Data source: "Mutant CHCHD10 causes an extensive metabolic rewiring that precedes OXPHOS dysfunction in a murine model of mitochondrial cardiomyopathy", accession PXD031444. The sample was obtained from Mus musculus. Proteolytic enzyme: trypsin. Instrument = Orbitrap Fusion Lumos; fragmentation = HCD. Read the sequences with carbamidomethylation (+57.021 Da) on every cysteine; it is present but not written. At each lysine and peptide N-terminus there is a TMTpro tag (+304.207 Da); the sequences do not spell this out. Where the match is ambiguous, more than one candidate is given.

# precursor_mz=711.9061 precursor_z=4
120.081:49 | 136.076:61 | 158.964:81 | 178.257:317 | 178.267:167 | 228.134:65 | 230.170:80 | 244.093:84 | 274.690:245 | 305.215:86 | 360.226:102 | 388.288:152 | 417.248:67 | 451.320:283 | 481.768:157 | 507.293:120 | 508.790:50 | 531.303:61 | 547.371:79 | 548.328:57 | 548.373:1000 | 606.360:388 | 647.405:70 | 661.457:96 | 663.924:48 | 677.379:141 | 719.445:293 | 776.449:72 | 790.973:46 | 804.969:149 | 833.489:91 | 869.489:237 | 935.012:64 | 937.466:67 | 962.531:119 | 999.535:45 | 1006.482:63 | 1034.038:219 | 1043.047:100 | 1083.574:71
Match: AMVLNEVDKEMESVIPK
How sure: 99%
Mods: only the fixed ones
Elemental formula: C107[13C]21H217N23[15N]6O37S2
Precursor error: -0.2 ppm
Backbone bonds with an ion: 13 of 16
Taxon: Mus musculus
Observed mass: 2843.595 Da
Order not shown by the fragments: A1-M2, V7-K9
Fragment ions: 228.134 = int. LN; 244.093 = int. NE; 274.690 = y2²⁺; 305.215 = intact tag; 451.320 = y1; 507.293 = b2; 548.373 = y2; 606.360 = b3; 647.405 = int. VDK; 661.457 = y3; 677.379 = int. DKE; 719.445 = b4; 776.449 = int. EVDK; 804.969 = b9²⁺; 833.489 = b5; 869.489 = b10²⁺; 935.012 = b11²⁺; 962.531 = b6; 999.535 = b12²⁺; 1034.038 = b13-H2O²⁺; 1043.047 = b13²⁺; 1083.574 = b14-H2O²⁺